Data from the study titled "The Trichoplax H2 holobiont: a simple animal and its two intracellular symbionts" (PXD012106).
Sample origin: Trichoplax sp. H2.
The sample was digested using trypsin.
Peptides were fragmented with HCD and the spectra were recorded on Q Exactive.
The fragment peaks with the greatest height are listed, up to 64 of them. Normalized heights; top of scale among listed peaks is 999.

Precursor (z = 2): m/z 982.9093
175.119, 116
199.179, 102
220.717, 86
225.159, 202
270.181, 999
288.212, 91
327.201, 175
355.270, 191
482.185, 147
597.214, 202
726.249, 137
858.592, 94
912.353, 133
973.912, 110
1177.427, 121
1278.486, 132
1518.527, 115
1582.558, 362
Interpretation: VGLIGSC(cam)TNSSYEDM(ox)C(cam)R
Confidence in the match: 99%
Modifications: carbamidomethylation on C7, oxidation on M15 and carbamidomethylation on C16
Formula: C77H125N23O31S3
Precursor error: -1.7 ppm
Intensity explained: 70%
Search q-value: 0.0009
Measured neutral mass: 1963.804 Da
Marked peaks: 175.119 [y1] | 270.181 [b3] | 482.185 [y3] | 597.214 [y4] | 726.249 [y5] | 912.353 [y7-CH4SO] | 973.912 [parent-H2O^2+] | 1177.427 [y9] | 1278.486 [y10] | 1582.558 [y13]